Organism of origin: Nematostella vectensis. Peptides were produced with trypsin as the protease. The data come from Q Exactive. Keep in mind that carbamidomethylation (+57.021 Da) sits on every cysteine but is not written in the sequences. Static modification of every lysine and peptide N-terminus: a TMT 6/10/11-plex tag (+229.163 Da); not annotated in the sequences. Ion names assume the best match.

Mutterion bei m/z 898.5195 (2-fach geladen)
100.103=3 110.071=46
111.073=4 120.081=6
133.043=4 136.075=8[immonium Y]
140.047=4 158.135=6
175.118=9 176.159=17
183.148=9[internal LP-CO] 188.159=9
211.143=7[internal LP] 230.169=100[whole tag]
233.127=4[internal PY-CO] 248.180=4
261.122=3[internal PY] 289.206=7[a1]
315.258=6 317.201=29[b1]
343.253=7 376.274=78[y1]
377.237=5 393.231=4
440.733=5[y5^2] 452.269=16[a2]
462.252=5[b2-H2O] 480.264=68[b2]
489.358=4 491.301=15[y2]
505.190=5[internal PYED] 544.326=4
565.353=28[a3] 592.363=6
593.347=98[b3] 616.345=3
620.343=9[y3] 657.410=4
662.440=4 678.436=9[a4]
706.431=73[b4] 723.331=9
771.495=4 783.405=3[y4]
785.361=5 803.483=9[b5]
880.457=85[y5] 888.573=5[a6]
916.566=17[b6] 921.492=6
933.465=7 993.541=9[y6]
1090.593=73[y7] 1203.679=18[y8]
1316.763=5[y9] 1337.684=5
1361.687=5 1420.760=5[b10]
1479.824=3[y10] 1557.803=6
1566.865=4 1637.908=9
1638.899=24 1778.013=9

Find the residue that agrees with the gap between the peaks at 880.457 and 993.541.
The two peaks differ by 113.084; this matches leucine or isoleucine (L/I), residue mass 113.084.

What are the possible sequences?
  SYILPLPYEDK - very high

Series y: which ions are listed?
y1, y2, y3, y4, y5, y6, y7, y8, y9 and y10.

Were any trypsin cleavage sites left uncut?
There are none.

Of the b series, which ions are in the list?
b1, b2, b3, b4, b5, b6 and b10.